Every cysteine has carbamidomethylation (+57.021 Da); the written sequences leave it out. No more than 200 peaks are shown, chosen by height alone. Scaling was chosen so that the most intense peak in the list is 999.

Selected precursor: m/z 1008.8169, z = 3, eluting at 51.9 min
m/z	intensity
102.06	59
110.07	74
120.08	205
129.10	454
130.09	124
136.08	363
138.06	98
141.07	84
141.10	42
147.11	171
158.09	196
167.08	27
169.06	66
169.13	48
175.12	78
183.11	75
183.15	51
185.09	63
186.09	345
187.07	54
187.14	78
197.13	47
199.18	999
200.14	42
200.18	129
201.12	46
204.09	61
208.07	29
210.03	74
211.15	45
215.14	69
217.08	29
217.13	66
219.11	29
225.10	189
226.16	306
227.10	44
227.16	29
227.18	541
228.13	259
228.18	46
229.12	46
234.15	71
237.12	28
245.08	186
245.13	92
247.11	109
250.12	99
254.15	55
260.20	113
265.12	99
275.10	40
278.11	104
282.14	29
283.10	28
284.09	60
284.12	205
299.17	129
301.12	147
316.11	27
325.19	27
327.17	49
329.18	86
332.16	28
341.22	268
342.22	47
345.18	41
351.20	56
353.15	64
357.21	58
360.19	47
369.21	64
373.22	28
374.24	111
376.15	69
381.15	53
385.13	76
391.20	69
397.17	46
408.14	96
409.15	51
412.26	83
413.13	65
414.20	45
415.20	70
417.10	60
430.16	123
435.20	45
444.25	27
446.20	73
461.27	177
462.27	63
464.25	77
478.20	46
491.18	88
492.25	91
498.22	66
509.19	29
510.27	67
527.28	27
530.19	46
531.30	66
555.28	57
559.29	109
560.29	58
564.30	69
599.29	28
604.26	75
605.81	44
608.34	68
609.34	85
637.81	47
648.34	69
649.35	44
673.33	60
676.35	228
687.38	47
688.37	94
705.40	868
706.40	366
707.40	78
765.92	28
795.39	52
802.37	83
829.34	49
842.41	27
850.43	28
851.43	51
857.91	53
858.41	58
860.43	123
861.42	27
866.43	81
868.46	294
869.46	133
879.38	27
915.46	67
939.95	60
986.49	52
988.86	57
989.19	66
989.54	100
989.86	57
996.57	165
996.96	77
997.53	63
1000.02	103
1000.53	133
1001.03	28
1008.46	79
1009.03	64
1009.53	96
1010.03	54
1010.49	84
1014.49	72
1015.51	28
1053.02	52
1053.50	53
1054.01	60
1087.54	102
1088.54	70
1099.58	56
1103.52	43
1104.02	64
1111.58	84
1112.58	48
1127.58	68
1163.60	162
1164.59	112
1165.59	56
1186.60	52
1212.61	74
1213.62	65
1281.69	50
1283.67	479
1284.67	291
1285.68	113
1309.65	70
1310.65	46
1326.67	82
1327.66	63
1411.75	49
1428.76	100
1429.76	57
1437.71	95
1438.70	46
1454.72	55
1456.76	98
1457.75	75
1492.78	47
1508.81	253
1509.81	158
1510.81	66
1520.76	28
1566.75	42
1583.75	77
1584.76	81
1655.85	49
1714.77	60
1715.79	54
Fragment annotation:
- y1 +K, 147.11
- y2 +L, 260.20
- y3 +N, 374.24
- y4 +S, 461.27
- y5 +F, 608.34
- y6 +P, 705.40
- y7 +Y, 868.46
- y9 +DK, 1111.58
- y10 +T, 1212.61
- y11 +N, 1326.67
- y12 +Q, 1454.72
- y14^2 +ME, 857.91
- y18^2, 1103.52
- b2 +LL, 227.18
- b3 +N, 341.22
- b4 +A, 412.26
- b5 +D, 527.28
- y1-H2O, 129.10
- y1-NH3, 130.09
- y3-NH3, 357.21
- y4-NH3, 444.25
- y6-H2O, 687.38
- y6-NH3, 688.37
- y7-NH3, 851.43
- y11-NH3, 1309.65
- y12-NH3, 1437.71
- y13-NH3, 1566.75
- b9-H2O, 1015.51
- a2, 199.18
- int(LNA), 299.17
- int(NAD), 301.12
- int(ADE), 316.11
- int(TDK-H2O), 327.17
- int(TLN), 329.18
- int(PFS), 332.16
- int(TDK), 345.18
- int(LNY), 391.20
- int(DEY), 408.14
- int(NYM), 409.15
- int(LNAD), 414.20
- int(NADE), 430.16
- int(PFSN), 446.20
- int(YTLN), 492.25
- int(DEYT), 509.19
- int(PFSNL), 559.29
- imm. E, 102.06
- imm. F, 120.08
- imm. Y, 136.08
- a2 13C, 200.18
- b2 13C, 228.18
- b3 13C, 342.22
- int(PFSNL) 13C, 560.29
- y6 13C, 706.40
- y6 13C2, 707.40
- y14^2 13C, 858.41
- y7 13C, 869.46
- y18^2 13C, 1104.02
- y9 13C, 1112.58
- y10 13C, 1213.62
- y11-NH3 13C, 1310.65
First choice: LLNADEYTLNYMEQNTDKYPFSNLK
Assignment confidence: 0.99
Modifications: none | Formula: C135H202N32O45S | Theoretical neutral mass: 3023.4223 Da | Intensity explained: 42% | Cleavages seen: 17 of 24 | Source protein: EF-hand domain-containing family member C2 (EFHC2, Q5JST6) | Residues: 523-547 | Taxon: Homo sapiens | Precursor neutral mass: 3023.429 Da

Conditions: organism=Homo sapiens. Sample details: material: ejaculated spermatozoa. The protease here was trypsin. Fragmented using HCD.